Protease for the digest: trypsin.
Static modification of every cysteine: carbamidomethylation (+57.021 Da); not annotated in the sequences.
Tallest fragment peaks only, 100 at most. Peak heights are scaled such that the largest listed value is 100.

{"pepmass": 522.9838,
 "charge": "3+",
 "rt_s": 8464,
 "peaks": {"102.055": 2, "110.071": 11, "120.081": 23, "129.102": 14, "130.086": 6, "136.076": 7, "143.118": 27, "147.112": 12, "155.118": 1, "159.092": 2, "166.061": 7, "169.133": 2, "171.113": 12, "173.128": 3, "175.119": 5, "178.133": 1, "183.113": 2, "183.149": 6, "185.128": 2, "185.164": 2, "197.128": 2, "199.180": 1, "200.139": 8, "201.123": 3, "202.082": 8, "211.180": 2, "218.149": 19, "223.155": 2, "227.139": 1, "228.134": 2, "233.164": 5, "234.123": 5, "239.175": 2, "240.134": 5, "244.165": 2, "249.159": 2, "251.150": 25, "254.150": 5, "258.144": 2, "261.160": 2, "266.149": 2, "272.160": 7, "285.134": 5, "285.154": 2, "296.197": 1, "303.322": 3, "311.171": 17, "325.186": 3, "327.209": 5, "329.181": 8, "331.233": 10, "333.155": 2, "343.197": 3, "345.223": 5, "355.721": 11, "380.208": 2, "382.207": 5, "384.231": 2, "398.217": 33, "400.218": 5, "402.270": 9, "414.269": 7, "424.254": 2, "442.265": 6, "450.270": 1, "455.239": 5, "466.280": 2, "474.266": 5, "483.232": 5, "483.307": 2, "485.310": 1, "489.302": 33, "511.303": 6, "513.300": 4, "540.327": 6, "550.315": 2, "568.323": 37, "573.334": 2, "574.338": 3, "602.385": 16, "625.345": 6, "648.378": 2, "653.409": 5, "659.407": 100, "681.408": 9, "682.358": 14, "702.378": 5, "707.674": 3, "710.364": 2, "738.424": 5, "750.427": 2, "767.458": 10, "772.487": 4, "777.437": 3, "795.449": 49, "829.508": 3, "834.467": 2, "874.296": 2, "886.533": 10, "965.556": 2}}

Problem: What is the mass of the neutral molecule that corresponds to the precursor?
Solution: It is 1565.930 Da, since (m/z − 1.00728) × 3 gives that value.

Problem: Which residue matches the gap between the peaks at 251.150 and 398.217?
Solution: gap=147.067; residue=phenylalanine (F); residue mass=147.068

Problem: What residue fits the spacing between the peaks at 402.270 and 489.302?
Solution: Subtraction gives 87.032, which matches the residue mass of serine (S) (87.032).

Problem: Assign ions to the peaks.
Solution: 147.112: y1 +K | 218.149: y2 +A | 331.233: y3 +L | 402.270: y4 +A | 489.302: y5 +S | 602.385: y6 +L | 659.407: y7 +G | 772.487: y8 +I | 829.508: y9 +G | 886.533: y10 +G | 251.150: b2 +IH | 398.217: b3 +F | 511.303: b4 +I | 568.323: b5 +G | 681.408: b6 +I | 738.424: b7 +G | 795.449: b8 +G | 965.556: b10 +IG | 129.102: y1-H2O | 130.086: y1-NH3 | 200.139: y2-H2O | 201.123: y2-NH3 | 380.208: b3-H2O | 550.315: b5-H2O | 777.437: b8-H2O | 574.338: b12-H2O²⁺ | 223.155: a2 | 483.307: a4 | 540.327: a5 | 653.409: a6 | 767.458: a8 | 143.118: internal-IG-CO | 171.113: internal-IG | 185.128: internal-AL | 228.134: internal-GIG | 233.164: internal-FI-CO | 240.134: internal-GLS-H2O | 254.150: internal-LSA-H2O | 258.144: internal-GLS | 261.160: internal-FI | 272.160: internal-LSA | 285.134: internal-HF | 285.154: internal-GIGG | 329.181: internal-GLSA | 343.197: internal-SALA | 455.239: internal-HFIG | 110.071: imm H | 120.081: imm F

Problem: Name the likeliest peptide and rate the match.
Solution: IHFIGIGGIGLSALAK (0.99)

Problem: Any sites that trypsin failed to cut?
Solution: Zero missed sites.